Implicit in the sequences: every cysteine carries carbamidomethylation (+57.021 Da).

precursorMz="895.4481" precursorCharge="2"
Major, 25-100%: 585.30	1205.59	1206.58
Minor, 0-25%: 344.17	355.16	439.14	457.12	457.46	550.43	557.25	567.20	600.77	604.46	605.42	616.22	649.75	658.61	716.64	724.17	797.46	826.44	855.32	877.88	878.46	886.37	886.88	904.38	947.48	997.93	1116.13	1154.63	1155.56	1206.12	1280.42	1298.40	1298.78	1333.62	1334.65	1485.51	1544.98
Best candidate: TELLQPGM(+15.99)PDEAFVVK (0.90)
Chemical formula: C80H128N18O26S; Theoretical neutral mass: 1788.8968 Da; Mass error: -8.5 ppm; Bonds covered: 5 of 15; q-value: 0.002; Source protein: PPM-type phosphatase domain-containing protein (AB1Y20_010151, A0AB34K2U0); Stretches of unproven order: T1-L3, P6-M8, P9-A12, F13-K16
Assignments:
y11 1205.59
b5 585.30
b3 344.17
y8 904.38
y12 1333.62
b4 457.12
a5 557.25
b5-H2O 567.20
b12 1298.78
y12 13C 1334.65
b4-H2O 439.14

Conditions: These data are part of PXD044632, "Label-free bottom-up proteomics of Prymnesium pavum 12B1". The sample is from Prymnesium parvum. Experimental condition: strain: 12B1; material: lyophilized cell pellet; extract: tryptic peptides (urea/SDS lysate). The proteins had been digested by trypsin. Fragmentation by CID; spectra measured on Orbitrap Fusion. Fragment masses are of low resolution, good to about 0.5 m/z.